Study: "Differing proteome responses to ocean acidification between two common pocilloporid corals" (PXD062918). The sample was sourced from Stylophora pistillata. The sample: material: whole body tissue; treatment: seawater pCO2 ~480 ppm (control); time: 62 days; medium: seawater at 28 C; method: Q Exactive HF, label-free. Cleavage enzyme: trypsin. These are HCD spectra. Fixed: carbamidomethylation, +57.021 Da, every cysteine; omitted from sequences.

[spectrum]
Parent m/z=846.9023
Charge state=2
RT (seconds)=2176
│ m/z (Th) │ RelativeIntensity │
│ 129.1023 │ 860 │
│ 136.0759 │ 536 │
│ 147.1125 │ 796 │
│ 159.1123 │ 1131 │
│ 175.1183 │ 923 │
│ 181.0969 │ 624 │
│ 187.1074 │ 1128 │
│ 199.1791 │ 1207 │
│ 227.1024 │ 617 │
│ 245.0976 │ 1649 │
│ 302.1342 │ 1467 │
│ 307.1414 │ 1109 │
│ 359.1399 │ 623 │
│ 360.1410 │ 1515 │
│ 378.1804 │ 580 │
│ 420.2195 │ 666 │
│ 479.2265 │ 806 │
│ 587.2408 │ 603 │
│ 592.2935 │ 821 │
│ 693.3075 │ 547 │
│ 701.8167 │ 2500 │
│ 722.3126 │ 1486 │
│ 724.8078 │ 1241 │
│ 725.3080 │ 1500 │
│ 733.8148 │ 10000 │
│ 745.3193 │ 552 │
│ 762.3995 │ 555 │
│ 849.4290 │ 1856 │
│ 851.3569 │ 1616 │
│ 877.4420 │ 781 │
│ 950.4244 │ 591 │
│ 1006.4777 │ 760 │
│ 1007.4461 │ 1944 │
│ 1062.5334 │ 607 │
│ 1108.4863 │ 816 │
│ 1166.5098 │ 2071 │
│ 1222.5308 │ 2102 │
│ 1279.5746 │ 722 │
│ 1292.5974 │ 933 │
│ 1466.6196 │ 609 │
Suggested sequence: LLPM[Oxidation]NTGVEGGETACK (99%)
Precursor error: +2.5 ppm; Explained intensity: 62%; From protein: Ornithine aminotransferase (Oat, A0A2B4SLA9); Position in protein: 129-144; Precursor neutral mass: 1691.790 Da; Residues whose order the peaks leave open: P3-M4, G10-E12
Annotated peaks: 147.1125 (y_1), 307.1414 (y_2), 378.1804 (y_3), 479.2265 (y_4), 722.3126 (y_7), 851.3569 (y_8), 950.4244 (y_9), 1007.4461 (y_10), 1108.4863 (y_11), 1222.5308 (y_12), 1466.6196 (y_14), 733.8148 (y_14(2+)), 129.1023 (y_1-H2O), 701.8167 (y_14-CH4SO(2+)), 724.8078 (y_14-H2O(2+)), 725.3080 (y_14-NH3(2+)), 199.1791 (a_2), 302.1342 (internal ETA), 359.1399 (internal PM[Oxidation]N)